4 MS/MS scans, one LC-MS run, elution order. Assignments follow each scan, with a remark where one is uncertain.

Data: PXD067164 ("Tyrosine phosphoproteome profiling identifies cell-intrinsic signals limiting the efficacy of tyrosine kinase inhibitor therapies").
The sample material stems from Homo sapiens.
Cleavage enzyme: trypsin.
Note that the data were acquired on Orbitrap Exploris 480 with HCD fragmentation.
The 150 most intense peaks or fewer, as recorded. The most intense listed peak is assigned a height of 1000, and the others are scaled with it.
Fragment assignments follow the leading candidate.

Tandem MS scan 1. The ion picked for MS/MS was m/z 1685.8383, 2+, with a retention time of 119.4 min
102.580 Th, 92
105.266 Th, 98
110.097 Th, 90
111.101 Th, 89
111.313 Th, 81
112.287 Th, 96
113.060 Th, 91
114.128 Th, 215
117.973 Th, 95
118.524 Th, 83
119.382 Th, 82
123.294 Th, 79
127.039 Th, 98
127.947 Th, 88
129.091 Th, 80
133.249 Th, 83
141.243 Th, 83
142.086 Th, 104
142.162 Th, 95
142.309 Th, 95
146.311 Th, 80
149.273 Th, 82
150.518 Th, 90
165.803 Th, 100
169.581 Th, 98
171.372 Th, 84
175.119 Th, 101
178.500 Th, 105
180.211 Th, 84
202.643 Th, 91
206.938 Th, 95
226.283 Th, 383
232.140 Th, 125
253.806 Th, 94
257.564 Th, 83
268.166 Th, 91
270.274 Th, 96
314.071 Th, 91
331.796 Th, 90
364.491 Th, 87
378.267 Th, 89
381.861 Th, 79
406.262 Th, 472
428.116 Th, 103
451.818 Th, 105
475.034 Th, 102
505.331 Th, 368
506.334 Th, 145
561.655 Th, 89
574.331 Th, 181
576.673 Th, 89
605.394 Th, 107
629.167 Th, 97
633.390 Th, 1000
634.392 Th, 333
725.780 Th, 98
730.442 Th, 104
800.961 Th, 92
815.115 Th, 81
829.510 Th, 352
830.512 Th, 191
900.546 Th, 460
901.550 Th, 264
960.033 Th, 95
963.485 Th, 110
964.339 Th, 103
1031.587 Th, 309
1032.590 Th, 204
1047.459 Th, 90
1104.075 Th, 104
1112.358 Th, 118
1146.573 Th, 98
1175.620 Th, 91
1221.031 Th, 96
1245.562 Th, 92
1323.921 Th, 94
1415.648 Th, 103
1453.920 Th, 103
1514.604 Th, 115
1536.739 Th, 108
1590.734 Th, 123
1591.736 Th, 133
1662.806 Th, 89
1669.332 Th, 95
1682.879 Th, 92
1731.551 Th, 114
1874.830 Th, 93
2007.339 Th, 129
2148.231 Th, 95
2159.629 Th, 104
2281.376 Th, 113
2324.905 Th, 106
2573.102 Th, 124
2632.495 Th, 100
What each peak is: y1+ 175.119; y2+ 232.140; y5+ 574.331; y10+ 1245.562; b1+ 406.262; b2+ 505.331; b3+ 633.390; b4+ 730.442; b5+ 829.510; b6+ 900.546; b7+ 1031.587; a1+ 378.267; a3+ 605.394; internal-PVA 268.166; b2+ 13C 506.334; b3+ 13C 634.392; b5+ 13C 830.512; b6+ 13C 901.550; b7+ 13C 1032.590
Rank 1: [+304.2071]-TVQPVAMGPDGLPVDASSVSNNY[+79.9663]IQTLGR
Confidence in the match: 85%
Elemental formula: C136[13C]7H234N37[15N]2O50PS | Share of listed intensity explained: 40% | Backbone bonds with an ion: 11 of 28 | Source protein: Catenin delta-1 (CTNND1, O60716) | Order not fixed by the main ion series: G8-V19, S20-I24, Q25-L27

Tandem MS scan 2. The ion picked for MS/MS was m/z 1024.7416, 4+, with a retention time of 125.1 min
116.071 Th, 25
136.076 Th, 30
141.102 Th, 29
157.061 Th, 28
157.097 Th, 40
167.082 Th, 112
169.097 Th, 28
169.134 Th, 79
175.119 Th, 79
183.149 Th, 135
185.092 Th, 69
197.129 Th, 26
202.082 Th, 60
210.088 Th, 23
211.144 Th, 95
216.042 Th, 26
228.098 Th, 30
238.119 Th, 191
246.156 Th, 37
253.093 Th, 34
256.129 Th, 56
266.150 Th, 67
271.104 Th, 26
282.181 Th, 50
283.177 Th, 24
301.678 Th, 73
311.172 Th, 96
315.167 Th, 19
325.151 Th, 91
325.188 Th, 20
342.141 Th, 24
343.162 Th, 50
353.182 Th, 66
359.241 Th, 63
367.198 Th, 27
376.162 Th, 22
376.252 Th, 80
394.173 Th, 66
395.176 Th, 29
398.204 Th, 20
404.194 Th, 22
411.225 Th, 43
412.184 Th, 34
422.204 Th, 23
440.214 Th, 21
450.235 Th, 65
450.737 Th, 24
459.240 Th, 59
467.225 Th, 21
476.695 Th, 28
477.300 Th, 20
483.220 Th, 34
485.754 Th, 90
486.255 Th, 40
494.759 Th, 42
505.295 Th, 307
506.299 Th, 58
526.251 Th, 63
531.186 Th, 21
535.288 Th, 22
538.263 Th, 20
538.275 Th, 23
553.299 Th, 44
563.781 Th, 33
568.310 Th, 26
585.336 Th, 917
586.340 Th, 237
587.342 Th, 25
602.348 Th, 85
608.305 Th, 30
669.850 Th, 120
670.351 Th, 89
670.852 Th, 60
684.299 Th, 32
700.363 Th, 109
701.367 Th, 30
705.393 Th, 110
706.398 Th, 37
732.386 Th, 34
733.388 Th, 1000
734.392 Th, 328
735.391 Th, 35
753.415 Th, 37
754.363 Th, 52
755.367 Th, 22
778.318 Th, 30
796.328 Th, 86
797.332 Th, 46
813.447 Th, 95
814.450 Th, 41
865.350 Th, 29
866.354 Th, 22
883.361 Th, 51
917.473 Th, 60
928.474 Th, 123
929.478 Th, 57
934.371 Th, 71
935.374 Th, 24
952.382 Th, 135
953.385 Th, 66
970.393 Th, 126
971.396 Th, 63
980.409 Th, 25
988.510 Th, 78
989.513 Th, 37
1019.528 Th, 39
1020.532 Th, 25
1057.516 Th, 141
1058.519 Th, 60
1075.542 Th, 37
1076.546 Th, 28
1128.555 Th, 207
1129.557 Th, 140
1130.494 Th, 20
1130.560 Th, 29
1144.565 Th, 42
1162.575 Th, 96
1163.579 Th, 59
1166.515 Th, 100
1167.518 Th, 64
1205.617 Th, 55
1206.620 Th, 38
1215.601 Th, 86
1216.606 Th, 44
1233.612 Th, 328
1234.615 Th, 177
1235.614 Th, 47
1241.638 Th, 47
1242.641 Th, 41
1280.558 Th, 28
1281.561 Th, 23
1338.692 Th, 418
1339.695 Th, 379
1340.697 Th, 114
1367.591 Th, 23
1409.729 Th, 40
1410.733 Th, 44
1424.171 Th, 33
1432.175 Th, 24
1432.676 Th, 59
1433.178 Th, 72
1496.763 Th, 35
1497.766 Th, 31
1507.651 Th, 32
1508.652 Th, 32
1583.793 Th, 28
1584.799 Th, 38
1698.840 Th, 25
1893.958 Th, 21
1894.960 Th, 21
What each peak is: y1+ 175.119; y2+ 246.156; y3+ 359.241; y5+ 585.336; y6+ 700.363; y7+ 813.447; y8+ 928.474; y9+ 1057.516; y10+ 1128.555; y11+ 1241.638; y12+ 1338.692; y12++ 669.850; y13+ 1409.729; y14+ 1496.763; y15+ 1583.793; y18+ 1893.958; y27++ 1432.175; b1+ 376.252; b2+ 505.295; b3+ 602.348; b4+ 733.388; b6+ 917.473; b7+ 988.510; b8+ 1075.542; b9+ 1162.575; b10+ 1233.612; y5-NH3+ 568.310; b9-H2O+ 1144.565; b10-H2O+ 1215.601; a2+ 477.300; a4+ 705.393; a10+ 1205.617; internal-AP-CO 141.102; internal-PS-CO 157.097; internal-PS-H2O 167.082; internal-AP 169.097; internal-PV-CO 169.134; internal-PL-CO 183.149; internal-PS 185.092; internal-PV 197.129; internal-NS 202.082; internal-PL 211.144; internal-PSA-H2O 238.119; internal-PSA 256.129; internal-APP 266.150; internal-APL 282.181; internal-PVN 311.172; internal-PSAS 343.162; internal-SAPP 353.182; internal-SPVN 398.204; internal-PLAE 411.225; internal-PPASS 440.214; internal-PLAED 526.251; internal-SSLY[+79.9663] 531.186; internal-PPASSL 553.299; imm(Y) 136.076; imm(Y(ph)) 216.042; b2+ 13C 506.299; y5+ 13C 586.340; y5+ 13C2 587.342; y12++ 13C 670.351; y12++ 13C2 670.852; y6+ 13C 701.367; a4+ 13C 706.398; b4+ 13C 734.392; b4+ 13C2 735.391; y7+ 13C 814.450; y8+ 13C 929.478; b7+ 13C 989.513; y9+ 13C 1058.519; b8+ 13C 1076.546; y10+ 13C 1129.557; y10+ 13C2 1130.560; b9+ 13C 1163.579; a10+ 13C 1206.620; b10-H2O+ 13C 1216.606; b10+ 13C 1234.615; b10+ 13C2 1235.614; y11+ 13C 1242.641; y12+ 13C 1339.695; y12+ 13C2 1340.697; y13+ 13C 1410.733; y27++ 13C 1432.676; y27++ 13C2 1433.178; y14+ 13C 1497.766; y15+ 13C 1584.799; y18+ 13C 1894.960
Rank 1: [+304.2071]-AEPMPSASSAPPASSLY[+79.9663]SSPVNSSAPLAEDIDPELAR
Confidence in the match: 65%
Could also be: [+304.2071]-AEPMPSASSAPPASSLYSS[+79.9663]PVNSSAPLAEDIDPELAR (20%); [+304.2071]-AEPMPSASSAPPASSLYS[+79.9663]SPVNSSAPLAEDIDPELAR (5%); [+304.2071]-AEPMPSASSAPPAS[+79.9663]SLYSSPVNSSAPLAEDIDPELAR (5%)
Source protein: Hepatocyte growth factor-regulated tyrosine kinase substrate (HGS, O14964)

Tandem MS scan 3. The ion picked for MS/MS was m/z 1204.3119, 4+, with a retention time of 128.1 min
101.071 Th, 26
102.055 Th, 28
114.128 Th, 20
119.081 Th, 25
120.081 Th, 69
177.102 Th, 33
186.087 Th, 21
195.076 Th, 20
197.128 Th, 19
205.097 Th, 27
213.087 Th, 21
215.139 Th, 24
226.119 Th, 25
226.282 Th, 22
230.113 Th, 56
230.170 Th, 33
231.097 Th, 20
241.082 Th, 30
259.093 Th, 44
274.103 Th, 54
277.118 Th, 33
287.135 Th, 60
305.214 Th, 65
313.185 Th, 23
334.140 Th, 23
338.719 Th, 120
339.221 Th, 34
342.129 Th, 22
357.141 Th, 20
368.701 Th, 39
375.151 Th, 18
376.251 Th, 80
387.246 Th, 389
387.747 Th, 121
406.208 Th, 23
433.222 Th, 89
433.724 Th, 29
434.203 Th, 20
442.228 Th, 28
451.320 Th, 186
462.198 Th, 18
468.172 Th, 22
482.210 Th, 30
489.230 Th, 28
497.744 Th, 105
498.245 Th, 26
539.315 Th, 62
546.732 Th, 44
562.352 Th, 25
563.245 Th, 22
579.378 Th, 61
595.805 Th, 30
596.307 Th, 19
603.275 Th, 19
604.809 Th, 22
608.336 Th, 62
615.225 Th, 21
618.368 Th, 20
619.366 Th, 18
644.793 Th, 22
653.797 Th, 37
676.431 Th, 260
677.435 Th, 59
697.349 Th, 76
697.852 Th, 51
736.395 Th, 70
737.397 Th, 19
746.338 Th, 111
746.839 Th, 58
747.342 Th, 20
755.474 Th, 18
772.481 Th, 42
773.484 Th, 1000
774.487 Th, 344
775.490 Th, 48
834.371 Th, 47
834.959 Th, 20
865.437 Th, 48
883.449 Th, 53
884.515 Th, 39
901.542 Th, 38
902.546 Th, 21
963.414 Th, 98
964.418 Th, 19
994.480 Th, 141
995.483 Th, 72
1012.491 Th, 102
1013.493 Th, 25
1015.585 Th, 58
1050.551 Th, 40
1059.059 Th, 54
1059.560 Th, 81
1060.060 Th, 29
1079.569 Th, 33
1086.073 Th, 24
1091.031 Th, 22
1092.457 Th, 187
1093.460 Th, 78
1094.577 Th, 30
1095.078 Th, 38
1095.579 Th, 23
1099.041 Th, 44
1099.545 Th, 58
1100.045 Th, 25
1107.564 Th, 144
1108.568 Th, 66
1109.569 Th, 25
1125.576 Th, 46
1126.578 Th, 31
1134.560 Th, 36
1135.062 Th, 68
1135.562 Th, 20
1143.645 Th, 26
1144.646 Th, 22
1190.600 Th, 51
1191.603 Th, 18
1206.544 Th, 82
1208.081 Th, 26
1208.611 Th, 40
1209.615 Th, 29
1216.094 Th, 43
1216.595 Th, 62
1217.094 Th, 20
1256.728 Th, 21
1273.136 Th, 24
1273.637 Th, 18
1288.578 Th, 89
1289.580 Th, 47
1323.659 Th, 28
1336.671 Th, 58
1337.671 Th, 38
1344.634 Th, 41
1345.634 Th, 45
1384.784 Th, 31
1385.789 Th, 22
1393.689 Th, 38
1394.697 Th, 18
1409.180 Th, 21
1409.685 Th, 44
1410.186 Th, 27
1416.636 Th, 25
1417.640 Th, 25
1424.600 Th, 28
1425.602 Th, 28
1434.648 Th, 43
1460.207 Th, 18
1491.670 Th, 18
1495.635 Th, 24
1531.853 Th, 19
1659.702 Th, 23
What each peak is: y1+ 451.320; y2+ 579.378; y3+ 676.431; y3++ 338.719; y4+ 773.484; y4++ 387.246; y5+ 901.542; y6+ 1015.585; y7+ 1143.645; y8+ 1256.728; y9+ 1384.784; y10+ 1531.853; y11++ 834.959; y15++ 1099.041; y16++ 1134.560; y17++ 1216.094; y21++ 1409.180; b1+ 376.251; b2+ 539.315; b4+ 834.371; b5+ 963.414; b6+ 1092.457; b9+ 1434.648; b10+ 1491.670; y2-NH3+ 562.352; y4-H2O+ 755.474; y5-NH3+ 884.515; b3-H3PO4+ 608.336; b4-H3PO4+ 736.395; b5-H3PO4+ 865.437; b6-H3PO4+ 994.480; b7-H3PO4+ 1107.564; b8-H3PO4+ 1208.611; b8-H2O+ 1288.578; b9-H3PO4+ 1336.671; b9-H2O+ 1416.636; b10-H3PO4+ 1393.689; internal-GF-CO 177.102; internal-QG 186.087; internal-IT-H2O 197.128; internal-GF 205.097; internal-ET-H2O 213.087; internal-IT 215.139; internal-QP 226.119; internal-TQ 230.113; internal-ET 231.097; internal-EE-H2O 241.082; internal-EE 259.093; internal-TGD 274.103; internal-FE 277.118; internal-TQG 287.135; internal-GFE 334.140; internal-TGDT 375.151; internal-TQGF 434.203; internal-QGFE 462.198; imm(Q) 101.071; imm(E) 102.055; imm(F) 120.081; whole tag 305.214; y3++ 13C 339.221; y4++ 13C 387.747; y3+ 13C 677.435; b4-H3PO4+ 13C 737.397; y4+ 13C 774.487; y4+ 13C2 775.490; y5+ 13C 902.546; b5+ 13C 964.418; b6-H3PO4+ 13C 995.483; b6+ 13C 1093.460; y15++ 13C 1099.545; y15++ 13C2 1100.045; b7-H3PO4+ 13C 1108.568; b7-H3PO4+ 13C2 1109.569; y16++ 13C 1135.062; y16++ 13C2 1135.562; y7+ 13C 1144.646; b8-H3PO4+ 13C 1209.615; y17++ 13C 1216.595; y17++ 13C2 1217.094; b8-H2O+ 13C 1289.580; b9-H3PO4+ 13C 1337.671; y9+ 13C 1385.789; b10-H3PO4+ 13C 1394.697; y21++ 13C 1409.685; y21++ 13C2 1410.186; b9-H2O+ 13C 1417.640
Rank 1: [+304.2071]-AYS[+79.9663]QEEITQGFEETGDTLYAPY[+79.9663]STHFQLQNQPPQK[+304.2071]
Confidence in the match: 60%
Could also be: [+304.2071]-AYS[+79.9663]QEEITQGFEETGDTLY[+79.9663]APYSTHFQLQNQPPQK[+304.2071] (40%)
Source protein: Retinoic acid-induced protein 3 (GPRC5A, Q8NFJ5)

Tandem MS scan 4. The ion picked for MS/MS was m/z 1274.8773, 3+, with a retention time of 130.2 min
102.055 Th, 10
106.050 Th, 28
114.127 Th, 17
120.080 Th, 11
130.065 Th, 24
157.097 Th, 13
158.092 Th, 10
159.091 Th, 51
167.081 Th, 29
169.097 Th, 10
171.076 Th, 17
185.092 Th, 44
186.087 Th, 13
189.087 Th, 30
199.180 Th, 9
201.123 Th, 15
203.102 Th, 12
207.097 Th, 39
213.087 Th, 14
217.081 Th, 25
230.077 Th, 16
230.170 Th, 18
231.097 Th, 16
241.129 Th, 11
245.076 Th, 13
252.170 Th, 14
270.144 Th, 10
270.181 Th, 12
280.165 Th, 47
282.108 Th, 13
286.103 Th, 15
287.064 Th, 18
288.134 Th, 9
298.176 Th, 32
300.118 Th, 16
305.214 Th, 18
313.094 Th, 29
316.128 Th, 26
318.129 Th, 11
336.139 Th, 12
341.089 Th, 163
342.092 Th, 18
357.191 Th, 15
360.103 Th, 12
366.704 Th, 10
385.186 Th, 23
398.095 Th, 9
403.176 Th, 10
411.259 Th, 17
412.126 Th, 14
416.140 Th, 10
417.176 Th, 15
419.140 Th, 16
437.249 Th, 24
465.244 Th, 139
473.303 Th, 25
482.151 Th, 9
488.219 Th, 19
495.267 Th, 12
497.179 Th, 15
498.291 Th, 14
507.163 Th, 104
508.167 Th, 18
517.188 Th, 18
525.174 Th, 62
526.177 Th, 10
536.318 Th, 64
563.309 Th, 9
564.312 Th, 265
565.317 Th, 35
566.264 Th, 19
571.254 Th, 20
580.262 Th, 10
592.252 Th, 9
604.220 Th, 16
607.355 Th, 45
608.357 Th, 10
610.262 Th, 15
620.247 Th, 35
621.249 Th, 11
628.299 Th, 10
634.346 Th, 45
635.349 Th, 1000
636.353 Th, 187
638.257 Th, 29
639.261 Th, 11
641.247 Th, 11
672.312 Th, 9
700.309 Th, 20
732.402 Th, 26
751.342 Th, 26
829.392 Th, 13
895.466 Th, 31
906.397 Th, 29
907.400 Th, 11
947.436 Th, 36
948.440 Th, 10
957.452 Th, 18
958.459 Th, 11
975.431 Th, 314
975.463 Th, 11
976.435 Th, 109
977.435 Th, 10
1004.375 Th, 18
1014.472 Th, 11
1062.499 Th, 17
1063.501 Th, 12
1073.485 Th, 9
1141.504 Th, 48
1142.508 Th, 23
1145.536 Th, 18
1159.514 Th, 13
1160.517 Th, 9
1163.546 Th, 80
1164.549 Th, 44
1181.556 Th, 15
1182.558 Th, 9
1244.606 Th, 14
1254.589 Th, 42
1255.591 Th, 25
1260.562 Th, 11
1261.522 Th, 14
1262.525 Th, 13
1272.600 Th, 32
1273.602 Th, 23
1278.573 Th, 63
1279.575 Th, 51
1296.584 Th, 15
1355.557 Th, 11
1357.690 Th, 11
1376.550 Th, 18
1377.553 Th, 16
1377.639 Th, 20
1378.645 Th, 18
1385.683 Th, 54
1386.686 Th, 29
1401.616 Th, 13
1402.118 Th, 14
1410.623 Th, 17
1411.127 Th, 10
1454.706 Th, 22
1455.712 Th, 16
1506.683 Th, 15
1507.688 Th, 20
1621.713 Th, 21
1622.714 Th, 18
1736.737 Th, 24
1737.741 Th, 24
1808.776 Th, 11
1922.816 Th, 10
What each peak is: y1+ 106.050; y2+ 207.097; y3+ 336.139; y8+ 1004.375; y10+ 1261.522; y11+ 1376.550; b1+ 465.244; b2+ 564.312; b3+ 635.349; b4+ 732.402; b5+ 975.431; b7+ 1159.514; b8+ 1272.600; b9+ 1385.683; b28++ 1808.776; y2-H2O+ 189.087; y3-H2O+ 318.129; y8-H3PO4+ 906.397; y9-H3PO4+ 1062.499; y10-H3PO4+ 1163.546; y11-H3PO4+ 1278.573; y12-H3PO4+ 1377.639; y13-H3PO4+ 1506.683; y14-H3PO4+ 1621.713; y15-H3PO4+ 1736.737; b7-H2O+ 1141.504; b8-H2O+ 1254.589; b10-H2O+ 1454.706; b22-NH3++ 1401.616; a1+ 437.249; a2+ 536.318; a3+ 607.355; a5+ 947.436; a8+ 1244.606; a9+ 1357.690; internal-PS-CO 157.097; internal-NA-CO 158.092; internal-PS-H2O 167.081; internal-AP 169.097; internal-PS 185.092; internal-NA 186.087; internal-SL 201.123; internal-ET-CO 203.102; internal-ET-H2O 213.087; internal-SE 217.081; internal-DN 230.077; internal-ET 231.097; internal-ED 245.076; internal-PSL-H2O 280.165; internal-WE-CO 288.134; internal-PSL 298.176; internal-PY[+79.9663]-CO 313.094; internal-WE 316.128; internal-PY[+79.9663] 341.089; internal-DDE-H2O 342.092; internal-DDE 360.103; internal-PSLL 411.259; internal-APY[+79.9663] 412.126; internal-DNAD 416.140; internal-WET 417.176; internal-SSED 419.140; internal-PSLLS 498.291; internal-PY[+79.9663]PS 525.174; internal-PY[+79.9663]PSL 638.257; internal-PY[+79.9663]PSLL 751.342; imm(E) 102.055; imm(F) 120.080; imm(W) 159.091; whole tag 305.214; internal-PY[+79.9663]PS 13C 526.177; b2+ 13C 565.317; a3+ 13C 608.357; b3+ 13C 636.353; internal-PY[+79.9663]PSL 13C 639.261; y8-H3PO4+ 13C 907.400; a5+ 13C 948.440; b5+ 13C 976.435; b5+ 13C2 977.435; y9-H3PO4+ 13C 1063.501; b7-H2O+ 13C 1142.508; b7+ 13C 1160.517; y10-H3PO4+ 13C 1164.549; b8-H2O+ 13C 1255.591; y10+ 13C 1262.525; b8+ 13C 1273.602; y11-H3PO4+ 13C 1279.575; y11+ 13C 1377.553; y12-H3PO4+ 13C 1378.645; b9+ 13C 1386.686; b22-NH3++ 13C 1402.118; b10-H2O+ 13C 1455.712; y13-H3PO4+ 13C 1507.688; y14-H3PO4+ 13C 1622.714; y15-H3PO4+ 13C 1737.741
Rank 1: [+304.2071]-C[+57.0215]VAPY[+79.9663]PSLLSSEDNADDEVDTRPAS[+79.9663]FWETS
Confidence in the match: 95%
Elemental formula: C152[13C]7H239N37[15N]2O64P2S | Share of listed intensity explained: 82% | Backbone bonds with an ion: 14 of 29 | Source protein: Hepatocyte growth factor receptor (MET, P08581) | Order not fixed by the main ion series: P6-S7, S10-V19, T21-R22, P23-W27